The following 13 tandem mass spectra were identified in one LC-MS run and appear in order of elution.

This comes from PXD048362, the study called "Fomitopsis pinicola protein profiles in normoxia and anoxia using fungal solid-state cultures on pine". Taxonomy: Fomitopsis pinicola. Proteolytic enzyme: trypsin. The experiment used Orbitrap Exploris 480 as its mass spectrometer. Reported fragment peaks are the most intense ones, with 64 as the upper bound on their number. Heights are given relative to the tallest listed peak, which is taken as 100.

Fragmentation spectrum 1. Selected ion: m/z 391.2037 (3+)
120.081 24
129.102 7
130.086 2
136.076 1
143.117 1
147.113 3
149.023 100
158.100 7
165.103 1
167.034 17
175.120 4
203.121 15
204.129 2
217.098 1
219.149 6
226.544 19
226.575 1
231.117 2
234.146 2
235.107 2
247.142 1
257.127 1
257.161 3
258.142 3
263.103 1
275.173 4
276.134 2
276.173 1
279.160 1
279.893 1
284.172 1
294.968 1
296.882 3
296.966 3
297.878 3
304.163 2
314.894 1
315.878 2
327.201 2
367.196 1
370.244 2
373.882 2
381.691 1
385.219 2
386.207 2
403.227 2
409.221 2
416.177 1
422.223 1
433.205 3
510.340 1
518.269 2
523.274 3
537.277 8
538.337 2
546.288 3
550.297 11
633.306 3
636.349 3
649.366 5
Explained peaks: 175.120 y1, 304.163 y2, 416.177 b4, 433.205 y3, 546.288 y4
Best candidate: DKDGPILEER, 90%
Calculated mass: 1170.5881 Da; Bond coverage: 5 of 9; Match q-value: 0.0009; Observed mass: 1170.589 Da; Order not fixed by the main ion series: D1-G4, P5-I6
Probably mixed in: AKGIPAITTSSK, charge 3, m/z 391.90; its peaks: 147.113 y1, 234.146 y2, 257.161 b3, 370.244 b4, 422.223 y4, 523.274 y5, 538.337 b6

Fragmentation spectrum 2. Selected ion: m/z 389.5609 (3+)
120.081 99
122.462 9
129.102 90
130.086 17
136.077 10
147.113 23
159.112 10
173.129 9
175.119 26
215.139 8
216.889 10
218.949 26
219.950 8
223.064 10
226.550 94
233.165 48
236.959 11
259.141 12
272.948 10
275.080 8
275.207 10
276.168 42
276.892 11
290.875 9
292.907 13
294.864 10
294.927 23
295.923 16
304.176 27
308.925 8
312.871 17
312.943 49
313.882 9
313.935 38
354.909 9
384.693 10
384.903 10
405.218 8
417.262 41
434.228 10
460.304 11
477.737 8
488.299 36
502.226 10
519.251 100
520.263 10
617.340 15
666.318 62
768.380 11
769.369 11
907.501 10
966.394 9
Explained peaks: 120.081 immonium F, 129.102 y1-H2O, 130.086 y1-NH3, 147.113 y1, 275.207 y2, 304.176 b2, 417.262 b3, 460.304 a4, 488.299 b4, 617.340 b5
Best candidate: RFLAEQFKK, 99%
Calculated mass: 1165.6608 Da; Bond coverage: 6 of 8; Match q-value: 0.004; Observed mass: 1165.661 Da; Order not fixed by the main ion series: R1-F2, Q6-F7

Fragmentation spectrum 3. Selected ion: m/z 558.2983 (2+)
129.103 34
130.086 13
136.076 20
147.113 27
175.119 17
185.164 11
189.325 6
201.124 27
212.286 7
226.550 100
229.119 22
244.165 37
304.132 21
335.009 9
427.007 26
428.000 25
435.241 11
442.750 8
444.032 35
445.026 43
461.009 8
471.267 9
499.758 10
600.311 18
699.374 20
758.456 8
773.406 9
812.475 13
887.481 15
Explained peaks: 129.103 a2, 175.119 y1, 304.132 b3, 471.267 y5, 499.758 y10-H2O^2+, 600.311 y6, 699.374 y7
Best candidate: VGM[Oxidation]IVEGAPAR, 99%
Calculated mass: 1114.5805 Da; Bond coverage: 5 of 10; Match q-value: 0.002; Observed mass: 1114.582 Da; Order not fixed by the main ion series: V1-M3, G7-A10

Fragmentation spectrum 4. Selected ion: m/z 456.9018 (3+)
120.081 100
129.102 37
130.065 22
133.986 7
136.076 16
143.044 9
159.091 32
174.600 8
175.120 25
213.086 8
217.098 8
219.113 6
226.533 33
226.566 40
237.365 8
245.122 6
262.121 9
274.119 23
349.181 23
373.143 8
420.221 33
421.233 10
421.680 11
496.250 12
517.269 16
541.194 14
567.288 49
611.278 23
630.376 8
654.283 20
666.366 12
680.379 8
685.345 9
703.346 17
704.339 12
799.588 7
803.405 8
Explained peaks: 120.081 immonium F, 159.091 immonium W, 175.120 y1, 219.113 internal FA, 245.122 y2-NH3, 349.181 y3, 420.221 y4, 517.269 b5, 567.288 y5, 666.366 y6, 703.346 b6
Best candidate: KTGETWVFASSR, 99%
Calculated mass: 1367.6834 Da; Bond coverage: 6 of 11; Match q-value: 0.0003; Observed mass: 1367.684 Da; Order not fixed by the main ion series: K1-T5

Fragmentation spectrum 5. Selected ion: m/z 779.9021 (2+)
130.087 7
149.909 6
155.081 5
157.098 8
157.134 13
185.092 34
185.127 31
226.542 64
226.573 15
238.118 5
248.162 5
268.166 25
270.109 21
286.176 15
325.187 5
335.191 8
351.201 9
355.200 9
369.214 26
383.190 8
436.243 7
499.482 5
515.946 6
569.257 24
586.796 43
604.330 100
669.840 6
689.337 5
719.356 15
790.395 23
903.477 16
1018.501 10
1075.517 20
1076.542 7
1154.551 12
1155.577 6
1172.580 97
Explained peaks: 130.087 y1-NH3, 155.081 internal PG, 157.134 a2, 185.127 b2, 248.162 y2, 268.166 b3-H2O, 270.109 internal PGD, 286.176 b3, 335.191 y3, 369.214 b4-H2O, 383.190 internal PGDI, 436.243 y4, 569.257 internal PGDIAD, 586.796 y12^2+, 604.330 y6, 719.356 y7, 790.395 y8, 903.477 y9, 1018.501 y10, 1075.517 y11, 1154.551 y12-H2O, 1172.580 y12
Best candidate: LATTPGDIADPATSTK, 99%
Calculated mass: 1557.7886 Da; Bond coverage: 12 of 15; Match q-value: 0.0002; Observed mass: 1557.790 Da; Order not fixed by the main ion series: L1-A2, P11-A12, T15-K16

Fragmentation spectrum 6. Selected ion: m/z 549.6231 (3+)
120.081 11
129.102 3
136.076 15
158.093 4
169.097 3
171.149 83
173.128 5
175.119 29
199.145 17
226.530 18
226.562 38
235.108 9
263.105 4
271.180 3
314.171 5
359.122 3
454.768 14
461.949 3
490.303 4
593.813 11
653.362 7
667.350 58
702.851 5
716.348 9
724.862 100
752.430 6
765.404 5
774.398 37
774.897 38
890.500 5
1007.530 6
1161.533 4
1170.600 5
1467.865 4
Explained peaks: 120.081 immonium F, 136.076 immonium Y, 158.093 y1-NH3, 171.149 a2, 175.119 y1, 199.145 b2, 235.108 internal DF-CO, 263.105 internal DF, 271.180 y2-NH3, 314.171 b3, 454.768 y7^2+, 490.303 y4, 593.813 y9^2+, 653.362 y5, 667.350 y10^2+, 716.348 y11-NH3^2+, 724.862 y11^2+, 752.430 y6, 774.398 y12^2+, 774.897 y12^2+ 13C
Best candidate: VVDFYDRVYTTIR, 99%
Calculated mass: 1645.8464 Da; Bond coverage: 9 of 12; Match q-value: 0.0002; Observed mass: 1645.847 Da; Order not fixed by the main ion series: Y5-D6, T10-I12

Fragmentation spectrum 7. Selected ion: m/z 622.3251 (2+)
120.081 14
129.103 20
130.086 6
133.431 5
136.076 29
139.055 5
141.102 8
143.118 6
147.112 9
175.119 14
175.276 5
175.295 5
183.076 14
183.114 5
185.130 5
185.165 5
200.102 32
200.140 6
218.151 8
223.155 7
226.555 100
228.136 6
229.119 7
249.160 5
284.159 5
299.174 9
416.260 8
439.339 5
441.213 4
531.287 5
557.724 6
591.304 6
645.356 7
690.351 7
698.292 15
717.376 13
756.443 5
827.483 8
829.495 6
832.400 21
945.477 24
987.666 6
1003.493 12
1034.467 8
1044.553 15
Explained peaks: 175.119 y1, 183.076 b2-NH3, 200.102 b2, 299.174 b3, 416.260 y3, 531.287 y4, 717.376 y5, 832.400 y6, 945.477 y7, 1044.553 y8
Best candidate: AQVLDWDLQR, 99%
Calculated mass: 1242.6357 Da; Bond coverage: 7 of 9; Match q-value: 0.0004; Observed mass: 1242.636 Da; Order not fixed by the main ion series: A1-Q2, L8-Q9

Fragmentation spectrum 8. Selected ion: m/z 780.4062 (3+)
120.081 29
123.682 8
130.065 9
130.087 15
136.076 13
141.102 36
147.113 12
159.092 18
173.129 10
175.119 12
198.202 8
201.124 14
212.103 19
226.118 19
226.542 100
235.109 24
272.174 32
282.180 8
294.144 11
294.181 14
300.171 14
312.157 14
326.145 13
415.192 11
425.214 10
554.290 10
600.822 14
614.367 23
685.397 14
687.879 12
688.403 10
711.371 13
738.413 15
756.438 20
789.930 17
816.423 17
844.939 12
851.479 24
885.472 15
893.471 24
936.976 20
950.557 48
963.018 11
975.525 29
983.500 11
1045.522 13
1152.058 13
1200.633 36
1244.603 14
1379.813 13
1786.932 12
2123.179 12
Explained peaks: 175.119 y1, 201.124 a2, 272.174 y2, 312.157 b3-H2O, 614.367 y6, 685.397 y7, 711.371 b7, 738.413 y8-H2O, 756.438 y8, 885.472 y9, 1045.522 y10, 1244.603 y12
Best candidate: EVTVPQGSALIQAC[Carbamidomethyl]EAAGATIPR, 90%
Calculated mass: 2338.1951 Da; Bond coverage: 9 of 22; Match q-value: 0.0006; Observed mass: 2338.197 Da; Order not fixed by the main ion series: E1-G7, S8-I11, Q12-A13, G18-I21

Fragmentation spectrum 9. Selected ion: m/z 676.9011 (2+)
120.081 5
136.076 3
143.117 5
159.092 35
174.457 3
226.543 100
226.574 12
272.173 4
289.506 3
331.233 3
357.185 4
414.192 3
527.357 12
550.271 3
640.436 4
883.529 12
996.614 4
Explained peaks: 143.117 a2, 159.092 immonium W, 331.233 y3, 527.357 y5, 640.436 y6, 883.529 y8, 996.614 y9
Best candidate: GLWLNEIPVALK, 90%
Calculated mass: 1351.7864 Da; Bond coverage: 5 of 11; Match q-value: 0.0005; Observed mass: 1351.788 Da; Order not fixed by the main ion series: G1-W3, N5-E6, P8-V9, A10-K12

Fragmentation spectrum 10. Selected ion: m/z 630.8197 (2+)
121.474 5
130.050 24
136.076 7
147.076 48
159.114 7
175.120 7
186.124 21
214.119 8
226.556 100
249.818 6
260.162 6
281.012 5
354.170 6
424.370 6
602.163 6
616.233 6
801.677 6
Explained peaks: 130.050 y1-NH3, 147.076 y1, 186.124 a2, 214.119 b2, 260.162 y2
Best candidate: NVSSEIEELIQ, 90%
Calculated mass: 1259.6245 Da; Bond coverage: 3 of 10; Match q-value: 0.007; Observed mass: 1259.625 Da; Order not fixed by the main ion series: N1-V2, S3-L9

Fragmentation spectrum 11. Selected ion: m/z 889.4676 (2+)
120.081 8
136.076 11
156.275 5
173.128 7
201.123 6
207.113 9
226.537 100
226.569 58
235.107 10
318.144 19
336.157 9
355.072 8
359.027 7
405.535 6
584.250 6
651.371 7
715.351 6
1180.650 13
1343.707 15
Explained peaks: 136.076 immonium Y, 207.113 a2, 235.107 b2, 318.144 b3-H2O, 336.157 b3, 651.371 y5, 1180.650 y10, 1343.707 y11
Best candidate: AYTVYSETVLYDLLK, 90%
Calculated mass: 1776.9186 Da; Bond coverage: 5 of 14; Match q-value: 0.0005; Observed mass: 1776.921 Da; Order not fixed by the main ion series: A1-Y2, S6-L10, Y11-K15

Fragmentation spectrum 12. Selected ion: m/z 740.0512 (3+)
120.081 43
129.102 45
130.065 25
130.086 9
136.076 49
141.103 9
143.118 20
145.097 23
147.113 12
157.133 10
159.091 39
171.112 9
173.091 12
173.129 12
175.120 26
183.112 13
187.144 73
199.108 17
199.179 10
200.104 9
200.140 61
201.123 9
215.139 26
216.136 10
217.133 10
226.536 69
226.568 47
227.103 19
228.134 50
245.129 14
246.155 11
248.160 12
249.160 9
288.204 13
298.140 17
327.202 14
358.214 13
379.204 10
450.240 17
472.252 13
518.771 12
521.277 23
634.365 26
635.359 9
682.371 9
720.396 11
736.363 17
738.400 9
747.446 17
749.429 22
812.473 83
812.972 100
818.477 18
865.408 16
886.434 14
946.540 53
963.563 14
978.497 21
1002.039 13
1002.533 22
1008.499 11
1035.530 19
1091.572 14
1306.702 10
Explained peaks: 129.102 y1-H2O, 130.086 y1-NH3, 147.113 y1, 200.104 internal GAA, 200.140 a2, 228.134 b2, 248.160 y2, 327.202 b3, 379.204 y3, 450.240 y4, 521.277 y5, 634.365 y6, 747.446 y7, 818.477 y8, 946.540 y10
Best candidate: NIVTTNAEDGSGIGAAIIAAMTK, 99%
Calculated mass: 2217.1311 Da; Bond coverage: 11 of 22; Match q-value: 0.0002; Observed mass: 2217.132 Da; Order not fixed by the main ion series: N1-I2, T4-I13, G14-A15

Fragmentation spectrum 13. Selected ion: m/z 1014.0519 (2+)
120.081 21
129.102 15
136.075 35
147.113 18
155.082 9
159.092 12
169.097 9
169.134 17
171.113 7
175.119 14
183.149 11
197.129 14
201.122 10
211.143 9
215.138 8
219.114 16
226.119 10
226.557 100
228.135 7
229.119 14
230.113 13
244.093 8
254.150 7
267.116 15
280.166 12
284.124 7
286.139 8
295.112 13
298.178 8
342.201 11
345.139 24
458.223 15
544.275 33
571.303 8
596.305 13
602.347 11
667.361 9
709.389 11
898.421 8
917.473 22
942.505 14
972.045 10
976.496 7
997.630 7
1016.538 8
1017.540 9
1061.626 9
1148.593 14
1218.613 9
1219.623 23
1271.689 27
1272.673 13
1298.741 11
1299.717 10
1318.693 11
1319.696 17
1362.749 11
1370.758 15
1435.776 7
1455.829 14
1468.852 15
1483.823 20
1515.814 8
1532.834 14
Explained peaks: 120.081 immonium F, 129.102 y1-H2O, 136.075 immonium Y, 147.113 y1, 544.275 y5, 942.505 b8, 1299.717 b11, 1370.758 b12, 1483.823 b13
Best candidate: [Acetyl]-AYRPDLLAPFLALPQGDK, 90%
Calculated mass: 2026.0888 Da; Bond coverage: 5 of 17; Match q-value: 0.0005; Observed mass: 2026.089 Da; Order not fixed by the main ion series: A1-A8, P9-L11, P14-D17